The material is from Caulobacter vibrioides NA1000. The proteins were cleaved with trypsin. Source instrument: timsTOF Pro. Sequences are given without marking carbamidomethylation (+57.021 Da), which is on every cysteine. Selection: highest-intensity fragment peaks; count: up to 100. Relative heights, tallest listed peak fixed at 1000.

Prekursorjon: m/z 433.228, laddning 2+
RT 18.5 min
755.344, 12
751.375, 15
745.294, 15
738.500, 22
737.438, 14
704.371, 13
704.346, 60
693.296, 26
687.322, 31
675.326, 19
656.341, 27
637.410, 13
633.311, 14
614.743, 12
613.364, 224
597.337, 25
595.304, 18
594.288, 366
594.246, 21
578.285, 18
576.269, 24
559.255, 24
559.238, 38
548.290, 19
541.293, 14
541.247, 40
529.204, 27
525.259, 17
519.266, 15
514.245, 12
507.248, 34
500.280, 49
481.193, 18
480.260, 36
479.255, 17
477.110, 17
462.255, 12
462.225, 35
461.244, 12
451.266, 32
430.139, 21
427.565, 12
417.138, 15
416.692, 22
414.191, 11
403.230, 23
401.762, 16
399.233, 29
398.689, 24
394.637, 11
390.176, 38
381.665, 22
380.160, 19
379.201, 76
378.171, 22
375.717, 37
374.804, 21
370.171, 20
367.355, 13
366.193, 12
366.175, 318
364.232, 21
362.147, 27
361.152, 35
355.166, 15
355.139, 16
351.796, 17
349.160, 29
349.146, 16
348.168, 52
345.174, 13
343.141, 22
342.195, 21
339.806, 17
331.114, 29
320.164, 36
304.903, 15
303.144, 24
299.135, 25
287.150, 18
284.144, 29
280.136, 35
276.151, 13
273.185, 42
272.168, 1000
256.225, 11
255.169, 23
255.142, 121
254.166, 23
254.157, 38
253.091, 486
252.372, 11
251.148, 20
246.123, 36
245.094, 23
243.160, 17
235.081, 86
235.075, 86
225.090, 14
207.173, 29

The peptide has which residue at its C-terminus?
The residue is arginine (R).

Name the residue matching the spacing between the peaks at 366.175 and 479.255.
The peaks are 113.080 apart, matching leucine or isoleucine (L/I) with residue mass 113.084.

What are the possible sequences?
DHLIDPR - confident

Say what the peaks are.
235.08 b2-H2O+ | 251.15 int HL | 253.09 b2+ | 255.14 y2-NH3+ | 272.17 y2+ | 348.17 b3-H2O+ | 364.23 int HLI | 366.18 b3+ | 370.17 y3-NH3+ | 375.72 y6++ | 451.27 a4+ | 461.24 b4-H2O+ | 479.26 b4+ | 500.28 y4+ | 576.27 b5-H2O+ | 594.29 b5+ | 613.36 y5+

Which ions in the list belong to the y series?
y2, y4, y5 and y6.